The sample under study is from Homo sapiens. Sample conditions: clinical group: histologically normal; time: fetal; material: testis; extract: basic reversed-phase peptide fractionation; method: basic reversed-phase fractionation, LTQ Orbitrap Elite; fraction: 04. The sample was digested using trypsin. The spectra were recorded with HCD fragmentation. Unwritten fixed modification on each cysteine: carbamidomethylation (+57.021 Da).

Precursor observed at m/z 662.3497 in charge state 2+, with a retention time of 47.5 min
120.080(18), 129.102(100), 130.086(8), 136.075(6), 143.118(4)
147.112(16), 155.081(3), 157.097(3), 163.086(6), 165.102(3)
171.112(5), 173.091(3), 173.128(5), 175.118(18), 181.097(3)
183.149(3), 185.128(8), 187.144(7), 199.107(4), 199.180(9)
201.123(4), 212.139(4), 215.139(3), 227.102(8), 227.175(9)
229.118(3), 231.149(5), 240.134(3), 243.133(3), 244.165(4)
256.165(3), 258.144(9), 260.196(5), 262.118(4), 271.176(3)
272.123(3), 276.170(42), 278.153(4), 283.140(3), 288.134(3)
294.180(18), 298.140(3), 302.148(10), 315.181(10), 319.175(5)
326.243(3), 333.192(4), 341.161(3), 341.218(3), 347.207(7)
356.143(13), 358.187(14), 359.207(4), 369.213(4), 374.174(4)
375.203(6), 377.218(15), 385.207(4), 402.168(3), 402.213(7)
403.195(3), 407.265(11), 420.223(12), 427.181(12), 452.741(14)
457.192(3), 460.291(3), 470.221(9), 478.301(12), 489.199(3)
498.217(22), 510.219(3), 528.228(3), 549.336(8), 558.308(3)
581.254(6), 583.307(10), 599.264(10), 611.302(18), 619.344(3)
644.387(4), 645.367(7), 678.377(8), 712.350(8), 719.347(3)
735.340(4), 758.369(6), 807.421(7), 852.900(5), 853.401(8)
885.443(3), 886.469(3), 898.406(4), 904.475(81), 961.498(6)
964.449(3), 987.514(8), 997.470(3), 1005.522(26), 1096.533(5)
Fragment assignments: {"y1": 147.112, "y2": 294.180, "y3": 407.265, "y4": 478.301, "y5": 549.336, "y6": 678.377, "y7": 807.421, "y8": 904.475, "y8^2+": 452.741, "y9": 1005.522, "b2": 319.175, "b3": 420.223, "y1-18": 129.102, "y1-17": 130.086, "y2-18": 276.170, "y4-18": 460.291, "y8-18": 886.469, "y9-18": 987.514, "y10-18^2+": 558.308, "b2-17": 302.148, "b3-18": 402.213, "b3-17": 403.195, "a1": 163.086, "internal AAL": 256.165, "internal EAA": 272.123, "internal PEE": 356.143, "internal EAAL": 385.207, "internal PEEA": 427.181, "internal TPEE": 457.192, "internal PEEAA": 498.217, "internal PEEAAL": 611.302, "imm. F": 120.080}
Assignment: [+43.0058]-FKTPEEAALFK, probability 99%
Mods: carbamylation on the N-terminus; Elemental formula: C62H94N14O18; Theoretical neutral mass: 1322.6871 Da; Precursor error: -1.7 ppm; Explained intensity: 59%; Cleavages seen: 9 of 10; Source protein: E3 SUMO-protein ligase RanBP2 (RANBP2, P49792); Position in protein: 1285-1295; Taxon: Homo sapiens